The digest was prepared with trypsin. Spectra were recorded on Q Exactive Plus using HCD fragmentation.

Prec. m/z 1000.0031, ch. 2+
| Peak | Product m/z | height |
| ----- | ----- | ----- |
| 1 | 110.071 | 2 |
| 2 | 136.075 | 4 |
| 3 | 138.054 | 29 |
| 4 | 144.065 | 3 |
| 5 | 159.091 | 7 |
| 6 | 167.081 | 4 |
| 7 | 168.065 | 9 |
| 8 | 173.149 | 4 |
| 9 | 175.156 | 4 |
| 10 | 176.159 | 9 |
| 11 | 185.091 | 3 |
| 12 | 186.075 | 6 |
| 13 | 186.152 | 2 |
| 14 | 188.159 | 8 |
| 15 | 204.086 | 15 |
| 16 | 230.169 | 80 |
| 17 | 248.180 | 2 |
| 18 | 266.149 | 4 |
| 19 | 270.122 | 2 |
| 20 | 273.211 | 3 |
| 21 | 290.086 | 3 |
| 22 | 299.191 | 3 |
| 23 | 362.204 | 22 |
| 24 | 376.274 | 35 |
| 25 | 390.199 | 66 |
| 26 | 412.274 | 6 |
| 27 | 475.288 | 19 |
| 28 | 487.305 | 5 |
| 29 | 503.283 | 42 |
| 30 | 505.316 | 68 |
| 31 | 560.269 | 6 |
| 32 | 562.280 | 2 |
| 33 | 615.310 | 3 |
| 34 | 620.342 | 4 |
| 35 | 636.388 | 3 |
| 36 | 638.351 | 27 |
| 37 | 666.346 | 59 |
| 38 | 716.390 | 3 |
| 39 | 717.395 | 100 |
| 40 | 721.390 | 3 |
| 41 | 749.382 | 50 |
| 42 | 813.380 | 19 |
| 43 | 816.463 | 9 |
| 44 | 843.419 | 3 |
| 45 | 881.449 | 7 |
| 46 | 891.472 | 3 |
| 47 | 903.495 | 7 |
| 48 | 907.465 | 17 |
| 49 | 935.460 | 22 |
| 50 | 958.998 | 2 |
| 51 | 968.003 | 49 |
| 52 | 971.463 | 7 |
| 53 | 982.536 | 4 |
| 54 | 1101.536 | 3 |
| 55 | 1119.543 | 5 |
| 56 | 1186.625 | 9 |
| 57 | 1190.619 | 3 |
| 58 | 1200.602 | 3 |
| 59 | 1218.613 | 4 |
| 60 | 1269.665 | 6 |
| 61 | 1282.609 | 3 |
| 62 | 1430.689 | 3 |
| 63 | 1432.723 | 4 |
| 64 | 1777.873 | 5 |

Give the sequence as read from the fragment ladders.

The precursor at m/z 1000.0031 with charge 2+ has a neutral mass of 1997.992 Da.

y fragments, read from the C-terminus, starting with one water and one proton (19.018):
y1 376.274: +357.256 = K(+229.16)
y2 505.316: +129.042 = E
y3 620.342: +115.026 = D
y4 717.395: +97.053 = P
y5 816.463: +99.068 = V
y6 903.495: +87.032 = S
y8 1186.625: +283.130 = possibly P + W
Between the last y ion and the whole peptide (MH+): 812.37 = a gap of unknown composition

b series, N-terminal end first, starting from the mass of a proton (1.007):
b1 390.199: +389.192 = C(+57.02) with the terminal +229.16
b2 503.283: +113.084 = L/I
b3 666.346: +163.063 = Y
b4 813.380: +147.034 = M(+15.99)
b(n) 1282.609: +469.229 = a gap of unknown composition

These singly charged ions give only part of the sequence: (tmt)-C(cam)LYM(ox)[gap 283.130]SVPDEK(tmt). Each L may be isoleucine.

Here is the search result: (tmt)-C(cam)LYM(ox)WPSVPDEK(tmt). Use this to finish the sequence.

283.130 = WP (calculated 283.132)
Whole peptide: calculated 1998.000 Da, measured 1997.992.

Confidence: very strong
Marked peaks: 136.08 imm. Y | 159.09 imm. W | 167.08 int PS-H2O | 185.09 int PS | 230.17 whole tag | 362.20 a1 | 376.27 y1 | 390.20 b1 | 475.29 a2 | 487.31 y2-H2O | 503.28 b2 | 505.32 y2 | 620.34 y3 | 638.35 a3 | 666.35 b3 | 717.40 y4 | 749.38 b4-CH4SO | 813.38 b4 | 816.46 y5 | 903.50 y6 | 935.46 b5-CH4SO | 968.00 precursor-CH4SO++ | 982.54 y7-H2O | 1119.54 b7-CH4SO | 1186.63 y8 | 1218.61 b8-CH4SO | 1269.67 y9-CH4SO | 1282.61 b8 | 1430.69 b10-CH4SO | 1432.72 y10-CH4SO